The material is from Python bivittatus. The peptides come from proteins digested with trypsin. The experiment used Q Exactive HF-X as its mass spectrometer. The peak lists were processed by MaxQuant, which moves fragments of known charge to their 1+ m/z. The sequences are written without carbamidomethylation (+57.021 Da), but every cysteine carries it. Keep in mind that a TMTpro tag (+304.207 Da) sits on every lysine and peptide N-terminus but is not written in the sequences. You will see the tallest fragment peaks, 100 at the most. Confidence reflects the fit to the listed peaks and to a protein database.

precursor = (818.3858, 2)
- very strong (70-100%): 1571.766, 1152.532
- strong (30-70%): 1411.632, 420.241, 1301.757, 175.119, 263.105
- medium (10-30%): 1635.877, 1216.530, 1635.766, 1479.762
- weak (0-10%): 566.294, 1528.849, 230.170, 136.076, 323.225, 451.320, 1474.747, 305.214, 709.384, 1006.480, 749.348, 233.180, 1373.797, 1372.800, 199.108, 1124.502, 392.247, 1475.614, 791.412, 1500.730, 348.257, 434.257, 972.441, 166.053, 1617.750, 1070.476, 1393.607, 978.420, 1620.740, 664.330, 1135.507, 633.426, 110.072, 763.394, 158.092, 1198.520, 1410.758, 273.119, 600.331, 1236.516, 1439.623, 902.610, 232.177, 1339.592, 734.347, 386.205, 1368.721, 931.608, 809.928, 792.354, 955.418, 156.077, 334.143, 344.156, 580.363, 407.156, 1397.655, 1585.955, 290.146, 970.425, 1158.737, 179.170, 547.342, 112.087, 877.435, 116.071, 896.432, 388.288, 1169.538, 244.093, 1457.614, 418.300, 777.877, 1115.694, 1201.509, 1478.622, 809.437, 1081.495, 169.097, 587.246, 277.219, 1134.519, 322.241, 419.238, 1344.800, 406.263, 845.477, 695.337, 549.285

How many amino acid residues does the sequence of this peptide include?
Length: 10 residues.

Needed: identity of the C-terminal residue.
R, that is, arginine.

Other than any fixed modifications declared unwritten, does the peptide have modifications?
Yes, the peptide bears oxidation on M3.

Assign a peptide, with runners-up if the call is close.
DPM[+15.9949]YNEYLDR (confident)

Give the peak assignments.
112.087 Imm-R-NH3, 136.076 Imm-Y, 158.092 y1-NH3, 175.119 y1, 273.119 y2-NH3, 290.146 y2, 305.214 cleaved tag, 386.205 y3-NH3, 392.247 a1, 407.156 internal YNE, 420.241 b1, 566.294 y4, 600.331 b3-CH4SO, 664.330 b3, 695.337 y5, 763.394 b4-CH4SO, 792.354 y6-NH3, 877.435 b5-CH4SO, 955.418 y7-NH3, 972.441 y7, 1006.480 b6-CH4SO, 1070.476 b6, 1152.532 y9-CH4SO, 1169.538 b7-CH4SO, 1198.520 y9-H2O, 1216.530 y9, 1397.655 b9-CH4SO, 1635.766 precursor

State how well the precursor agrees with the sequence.
The deviation from the calculated m/z of 818.3858 is 0.0 ppm.